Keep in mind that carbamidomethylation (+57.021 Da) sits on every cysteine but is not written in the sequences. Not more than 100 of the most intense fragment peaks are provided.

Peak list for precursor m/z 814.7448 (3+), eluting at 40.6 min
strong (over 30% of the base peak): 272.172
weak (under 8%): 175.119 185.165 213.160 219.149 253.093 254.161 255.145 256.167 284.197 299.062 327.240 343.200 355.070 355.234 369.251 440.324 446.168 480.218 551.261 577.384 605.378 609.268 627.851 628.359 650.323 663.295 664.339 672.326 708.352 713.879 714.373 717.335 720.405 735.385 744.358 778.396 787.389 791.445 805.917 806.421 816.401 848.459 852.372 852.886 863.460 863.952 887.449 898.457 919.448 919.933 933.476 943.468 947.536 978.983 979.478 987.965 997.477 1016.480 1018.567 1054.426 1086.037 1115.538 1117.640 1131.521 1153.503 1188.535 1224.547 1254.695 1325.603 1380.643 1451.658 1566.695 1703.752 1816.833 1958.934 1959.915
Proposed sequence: VLAALHDAGVAVHGDEAVCAVDPR - 99%
Modifications: only the fixed ones
Intensity explained: 77%
Bonds covered: 21 of 23
Protein match: Gamma-glutamyl phosphate reductase (proA, Q0RPF2)
Location: 267-290
Taxon: Frankia alni
Precursor neutral mass: 2441.213 Da
Order not fixed by the main ion series: V1-L2, V21-D22
Identified fragments: {"y1": 175.119, "y2": 272.172, "y6": 717.335, "y7": 816.401, "y8": 887.449, "y9": 1016.480, "y10": 1131.521, "y11": 1188.535, "y12": 1325.603, "y12 2+": 663.295, "y19 2+": 987.965, "y22 2+": 1115.538, "b2": 213.160, "b3": 284.197, "b4": 355.234, "b6": 605.378, "b7": 720.405, "b8": 791.445, "b9": 848.459, "b10": 947.536, "b11": 1018.567, "b12": 1117.640, "b13": 1254.695, "b13 2+": 627.851, "b15 2+": 713.879, "b16 2+": 778.396, "b18 2+": 863.460, "b19 2+": 943.468, "b20 2+": 978.983, "b22 2+": 1086.037, "y2-H2O": 254.161, "y2-NH3": 255.145, "a2": 185.165, "a4": 327.240, "a6": 577.384, "int HD": 253.093, "int LAA": 256.167, "int LAAL": 369.251, "int CAVD": 446.168, "b20 2+ isotope": 979.478}

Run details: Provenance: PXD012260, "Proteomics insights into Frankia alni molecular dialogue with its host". Material from Frankia alni ACN14a was analysed. Sample conditions: strain: ACN14a. The proteins had been digested by trypsin. Spectrometer: Q Exactive.